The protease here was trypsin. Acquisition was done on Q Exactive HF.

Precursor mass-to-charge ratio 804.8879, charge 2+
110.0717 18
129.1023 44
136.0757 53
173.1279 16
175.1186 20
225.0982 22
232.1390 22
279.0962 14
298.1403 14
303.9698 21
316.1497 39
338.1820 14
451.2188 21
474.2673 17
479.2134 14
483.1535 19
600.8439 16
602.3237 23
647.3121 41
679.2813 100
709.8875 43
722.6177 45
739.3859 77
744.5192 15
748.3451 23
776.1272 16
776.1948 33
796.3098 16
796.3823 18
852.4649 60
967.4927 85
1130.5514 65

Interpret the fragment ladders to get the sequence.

Precursor m/z 804.8879, charge 2+, neutral mass 1607.761 Da.

y series, reading in from the C-terminus, initial value water plus a proton (19.018):
y1 175.1186: +156.1008 = R
y2 232.1390: +57.0204 = G
y4 474.2673: +242.1283 = a gap, perhaps E + L/I, or K + N
y5 602.3237: +128.0564 = Q
y6 739.3859: +137.0622 = H
y7 852.4649: +113.0790 = L/I
y8 967.4927: +115.0278 = D
y9 1130.5514: +163.0587 = Y
Final y -> MH+: 478.22 = an open gap

b series, N-terminal end first, starting from the mass of a proton (1.007):
b 316.1497: +315.1424 = an open gap
b 479.2134: +163.0637 = Y

Result: [315.1424 Da]YYDLHQ[242.1283 Da]GR, incomplete where a mass is shown. L = Leu or Ile.

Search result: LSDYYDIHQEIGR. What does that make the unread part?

Gap 315.1424 -> LSD (315.143)
Gap 242.1283 -> EI (242.127)
The whole peptide comes to 1607.758 Da, against 1607.761 measured.

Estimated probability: 99%
Assignments: immonium H 110.07, immonium Y 136.08, a2 173.13, y1 175.12, y2 232.14, int DY 279.10, b3-H2O 298.14, b3 316.15, a4 451.22, y4 474.27, b4 479.21, y5 602.32, y10^2 647.31, y6 739.39, y12^2 748.35, y7 852.46, y8 967.49, y9 1130.55